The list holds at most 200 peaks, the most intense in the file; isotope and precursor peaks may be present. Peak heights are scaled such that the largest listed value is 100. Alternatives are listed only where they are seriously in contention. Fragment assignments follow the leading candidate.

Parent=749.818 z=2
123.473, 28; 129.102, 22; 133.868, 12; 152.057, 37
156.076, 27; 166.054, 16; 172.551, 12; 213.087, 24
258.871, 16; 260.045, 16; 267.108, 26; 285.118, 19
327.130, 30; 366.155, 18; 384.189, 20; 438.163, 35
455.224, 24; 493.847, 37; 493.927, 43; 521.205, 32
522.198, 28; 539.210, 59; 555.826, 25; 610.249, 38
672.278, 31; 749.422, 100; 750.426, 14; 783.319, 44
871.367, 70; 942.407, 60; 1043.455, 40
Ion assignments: y1 at 156.076, y2 at 285.118, y3 at 384.189, y4 at 455.224, y6 at 672.278, y8 at 871.367, y9 at 942.407, y10 at 1043.455, b3 at 327.130, y2-H2O at 267.108, b4-H2O at 438.163, b5-H2O at 539.210, b6-H2O at 610.249
Candidate: [-17.0265]-QNTETAAQCNAVEH
Certainty: 99%
Modifications: cyclisation to pyroglutamate on the N-terminus | Molecular formula: C59H91N19O25S | Intensity explained: 48% | Backbone bonds with an ion: 9 of 13 | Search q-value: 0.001 | Source protein: Prosaposin (PSAP, P07602) | Position in protein: 504-517 | Organism: Homo sapiens | Precursor neutral mass: 1497.621 Da | Order not fixed by the main ion series: Q1-T3, A7-Q8, C9-N10

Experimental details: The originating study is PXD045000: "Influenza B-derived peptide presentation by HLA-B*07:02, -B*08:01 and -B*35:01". The analysed material came from Homo sapiens. Sample conditions: strain: C1R.B*35:01; material: B-lymphoblastoid cells; genotype: transfected with HLA-B*35:01; treatment: uninfected; extract: HLA class I peptides immunopurified with W6/32 antibody; fraction: pool 6. The workflow contained no protease digestion step. The peptides were measured on Q Exactive.